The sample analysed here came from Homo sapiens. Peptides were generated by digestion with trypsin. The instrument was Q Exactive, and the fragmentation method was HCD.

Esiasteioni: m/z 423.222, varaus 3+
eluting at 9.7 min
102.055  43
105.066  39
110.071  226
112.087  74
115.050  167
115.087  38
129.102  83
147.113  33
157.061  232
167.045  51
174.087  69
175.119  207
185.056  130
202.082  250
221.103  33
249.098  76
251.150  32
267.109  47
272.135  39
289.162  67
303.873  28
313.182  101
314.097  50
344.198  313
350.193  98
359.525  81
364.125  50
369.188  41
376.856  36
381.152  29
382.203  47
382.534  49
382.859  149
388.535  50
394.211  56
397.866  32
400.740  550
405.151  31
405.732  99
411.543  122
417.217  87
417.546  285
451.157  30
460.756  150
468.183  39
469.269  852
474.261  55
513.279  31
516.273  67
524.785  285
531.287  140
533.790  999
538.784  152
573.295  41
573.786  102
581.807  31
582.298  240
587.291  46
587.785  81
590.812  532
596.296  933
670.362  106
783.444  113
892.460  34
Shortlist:
#1 SNEHIRELNR 0.99
Modifications: none | Chemical formula: C51H86N20O18 | Theoretical neutral mass: 1266.6429 Da | Share of listed intensity explained: 67% | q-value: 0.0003 | Source protein: Annexin A11 (ANXA11, P50995) | Location: 303-312 | Protein's organism: Homo sapiens | Neutral mass: 1266.644 Da | Stretches of unproven order: E7-L8
Marked peaks:
102.06: imm. E
110.07: imm. H
112.09: imm. R-NH3
174.09: a2
175.12: y1
185.06: b2-NH3
202.08: b2
249.10: internal-EH-H2O
251.15: internal-HI
267.11: internal-EH
272.14: y2-NH3
289.16: y2
313.18: y7+++
314.10: b3-NH3
344.20: y5++
369.19: b6++
381.15: internal-NEH
394.21: y9+++
400.74: y6++
417.22: precursor-H2O+++
417.55: precursor-NH3+++
451.16: b4-NH3
460.76: y7-NH3++
468.18: b4
469.27: y7++
513.28: y4-H2O
524.79: y8-H2O++
531.29: y4
533.79: y8++
581.81: y9-H2O++
582.30: y9-NH3++
590.81: y9++
670.36: y5-NH3
783.44: y6-NH3